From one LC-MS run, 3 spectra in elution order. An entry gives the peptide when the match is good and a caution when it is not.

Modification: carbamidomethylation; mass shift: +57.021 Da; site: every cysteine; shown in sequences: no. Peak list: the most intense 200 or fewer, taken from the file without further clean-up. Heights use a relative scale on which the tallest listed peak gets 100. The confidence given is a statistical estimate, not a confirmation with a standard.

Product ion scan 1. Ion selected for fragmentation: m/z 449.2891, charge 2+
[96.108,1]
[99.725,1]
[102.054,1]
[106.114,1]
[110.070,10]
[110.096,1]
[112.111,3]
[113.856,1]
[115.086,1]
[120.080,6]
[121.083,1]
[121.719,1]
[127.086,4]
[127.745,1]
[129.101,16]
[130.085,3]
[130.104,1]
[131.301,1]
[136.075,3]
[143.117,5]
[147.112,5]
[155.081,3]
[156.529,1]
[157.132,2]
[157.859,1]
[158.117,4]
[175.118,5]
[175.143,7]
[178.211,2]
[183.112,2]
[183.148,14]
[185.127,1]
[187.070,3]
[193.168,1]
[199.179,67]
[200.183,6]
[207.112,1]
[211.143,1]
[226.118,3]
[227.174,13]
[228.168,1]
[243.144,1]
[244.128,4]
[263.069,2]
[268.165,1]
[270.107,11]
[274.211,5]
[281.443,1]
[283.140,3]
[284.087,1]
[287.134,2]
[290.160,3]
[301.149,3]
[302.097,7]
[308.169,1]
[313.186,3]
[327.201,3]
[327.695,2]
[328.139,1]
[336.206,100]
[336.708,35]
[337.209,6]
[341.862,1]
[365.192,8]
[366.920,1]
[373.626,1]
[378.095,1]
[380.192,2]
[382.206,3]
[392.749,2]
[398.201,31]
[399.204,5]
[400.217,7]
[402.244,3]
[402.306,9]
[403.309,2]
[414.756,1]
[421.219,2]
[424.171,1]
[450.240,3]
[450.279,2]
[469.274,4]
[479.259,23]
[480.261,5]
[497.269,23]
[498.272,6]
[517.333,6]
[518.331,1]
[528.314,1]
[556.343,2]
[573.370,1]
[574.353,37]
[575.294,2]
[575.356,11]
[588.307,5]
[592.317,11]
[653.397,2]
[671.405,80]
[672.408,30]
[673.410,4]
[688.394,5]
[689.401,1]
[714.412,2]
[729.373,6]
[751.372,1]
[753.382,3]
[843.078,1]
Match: LLPGDK(+28.03)VK
Confidence in the match: 60%
Close rivals: LLPGDKVK(+28.03) (prob. 20%)
The doubt is over which residue is modified.
Peaks accounted for under the best match: 127.086 = int PG-CO, 129.101 = y1-H2O, 130.085 = y1-NH3, 130.104 = y1-H2O M+1, 147.112 = y1, 155.081 = int PG, 183.148 = int LP-CO, 199.179 = a2, 200.183 = a2 M+1, 211.143 = int LP, 227.174 = b2, 228.168 = y2-H2O, 268.165 = int LPG, 270.107 = int PGD, 327.201 = y6-H2O²⁺, 327.695 = y6-NH3²⁺, 336.206 = y6²⁺, 336.708 = y6²⁺ M+1, 337.209 = y6²⁺ M+2, 392.749 = y7²⁺, 402.306 = y3, 403.309 = y3 M+1, 517.333 = y4, 518.331 = y4 M+1, 556.343 = y5-H2O, 574.353 = y5, 575.356 = y5 M+1, 653.397 = y6-H2O, 671.405 = y6, 672.408 = y6 M+1, 673.410 = y6 M+2

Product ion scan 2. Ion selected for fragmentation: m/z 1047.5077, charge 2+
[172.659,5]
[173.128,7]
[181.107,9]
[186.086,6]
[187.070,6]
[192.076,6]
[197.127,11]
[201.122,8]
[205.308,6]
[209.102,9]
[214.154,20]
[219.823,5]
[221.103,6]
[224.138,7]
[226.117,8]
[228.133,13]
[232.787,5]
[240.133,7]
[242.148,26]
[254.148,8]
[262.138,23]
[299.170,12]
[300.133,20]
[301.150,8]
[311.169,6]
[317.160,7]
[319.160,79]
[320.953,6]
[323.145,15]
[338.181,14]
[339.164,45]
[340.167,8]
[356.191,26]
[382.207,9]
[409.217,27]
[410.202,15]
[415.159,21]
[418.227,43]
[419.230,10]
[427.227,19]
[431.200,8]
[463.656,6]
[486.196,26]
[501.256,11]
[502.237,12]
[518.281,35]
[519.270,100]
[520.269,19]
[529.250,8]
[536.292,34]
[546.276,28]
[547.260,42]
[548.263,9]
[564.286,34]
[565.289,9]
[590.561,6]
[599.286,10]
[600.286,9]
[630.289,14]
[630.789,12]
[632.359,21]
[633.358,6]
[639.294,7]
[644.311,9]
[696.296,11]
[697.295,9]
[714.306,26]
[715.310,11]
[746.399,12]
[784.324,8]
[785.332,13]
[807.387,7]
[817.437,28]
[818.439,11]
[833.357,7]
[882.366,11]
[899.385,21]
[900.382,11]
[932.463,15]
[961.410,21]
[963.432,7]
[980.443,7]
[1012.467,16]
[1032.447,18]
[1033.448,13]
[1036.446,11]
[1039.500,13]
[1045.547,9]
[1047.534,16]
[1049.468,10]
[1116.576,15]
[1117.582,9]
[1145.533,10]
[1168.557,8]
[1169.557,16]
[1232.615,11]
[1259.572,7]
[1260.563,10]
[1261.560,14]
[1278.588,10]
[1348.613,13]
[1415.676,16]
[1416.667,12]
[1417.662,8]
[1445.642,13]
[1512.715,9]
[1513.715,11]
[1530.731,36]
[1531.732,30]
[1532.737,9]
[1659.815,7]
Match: QLNAHPW(+15.99)DALDANLTVGDK
Confidence in the match: 75%
Peaks accounted for: 173.128 = int TV-CO, 181.107 = int AH-CO, 186.086 = int NA, 187.070 = int DA, 201.122 = int TV, 209.102 = int AH, 214.154 = a2, 224.138 = b2-H2O, 228.133 = int LN, 242.148 = b2, 262.138 = y2, 299.170 = int LNA, 300.133 = int PW(+15.99), 301.150 = y3-H2O, 319.160 = y3, 323.145 = int NAH, 338.181 = b3-H2O, 339.164 = b3-NH3, 340.167 = b3-NH3 M+1, 356.191 = b3, 409.217 = b4-H2O, 410.202 = b4-NH3, 415.159 = int PW(+15.99)D, 418.227 = y4, 419.230 = y4 M+1, 427.227 = b4, 486.196 = int PW(+15.99)DA, 519.270 = y5, 520.269 = y5 M+1, 536.292 = a5, 546.276 = b5-H2O, 547.260 = b5-NH3, 548.263 = b5-NH3 M+1, 564.286 = b5, 565.289 = b5 M+1, 630.289 = b11-H2O²⁺, 630.789 = b11-H2O²⁺ M+1, 632.359 = y6, 633.358 = y6 M+1, 639.294 = b11²⁺, 644.311 = b6-NH3, 714.306 = int PW(+15.99)DALD, 715.310 = int PW(+15.99)DALD M+1, 746.399 = y7, 817.437 = y8, 818.439 = y8 M+1, 932.463 = y9, 961.410 = b8-NH3, 1032.447 = b9-NH3, 1033.448 = b9-NH3 M+1, 1045.547 = y10, 1049.468 = b9, 1116.576 = y11, 1117.582 = y11 M+1, 1145.533 = b10-NH3, 1259.572 = b11-H2O, 1260.563 = b11-NH3, 1261.560 = b11-NH3 M+1, 1348.613 = b12, 1415.676 = y13-H2O, 1445.642 = b13-NH3, 1512.715 = y14-H2O, 1513.715 = y14-NH3, 1530.731 = y14, 1531.732 = y14 M+1, 1532.737 = y14 M+2

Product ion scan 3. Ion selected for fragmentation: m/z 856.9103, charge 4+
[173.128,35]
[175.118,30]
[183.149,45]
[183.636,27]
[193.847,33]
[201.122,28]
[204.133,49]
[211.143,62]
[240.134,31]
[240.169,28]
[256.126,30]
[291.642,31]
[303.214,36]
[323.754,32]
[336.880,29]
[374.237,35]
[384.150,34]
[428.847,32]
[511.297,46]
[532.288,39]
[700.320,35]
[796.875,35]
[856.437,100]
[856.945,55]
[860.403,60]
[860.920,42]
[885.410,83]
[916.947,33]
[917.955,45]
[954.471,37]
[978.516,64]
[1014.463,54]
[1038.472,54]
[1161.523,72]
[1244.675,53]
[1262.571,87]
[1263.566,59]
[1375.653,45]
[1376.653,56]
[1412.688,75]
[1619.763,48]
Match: ASN(+0.98)GASDFGNKFGQPLITGSVLTFEHSENDRK
Confidence in the match: 70%
Close rivals: ASNGASDFGN(+0.98)KFGQPLITGSVLTFEHSENDRK (prob. 15%)
Peaks accounted for under the best match: 303.214 = y2, 384.150 = b5-H2O, 532.288 = y4, 796.875 = b16²⁺, 860.403 = y15²⁺, 885.410 = y7, 916.947 = y16²⁺, 1014.463 = y8, 1161.523 = y9, 1262.571 = y10, 1263.566 = y10 M+1, 1375.653 = y11, 1376.653 = y11 M+1

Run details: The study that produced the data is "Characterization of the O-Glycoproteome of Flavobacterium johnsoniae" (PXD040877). The sample was prepared from Flavobacterium johnsoniae UW101. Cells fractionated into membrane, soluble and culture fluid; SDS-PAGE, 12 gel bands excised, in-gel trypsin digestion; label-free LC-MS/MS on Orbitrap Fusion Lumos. Sample details: strain: UW101; material: soluble fraction; extract: SDS-PAGE gel bands, trypsin digest. The sample was digested using trypsin. Instrument used: Orbitrap Fusion Lumos.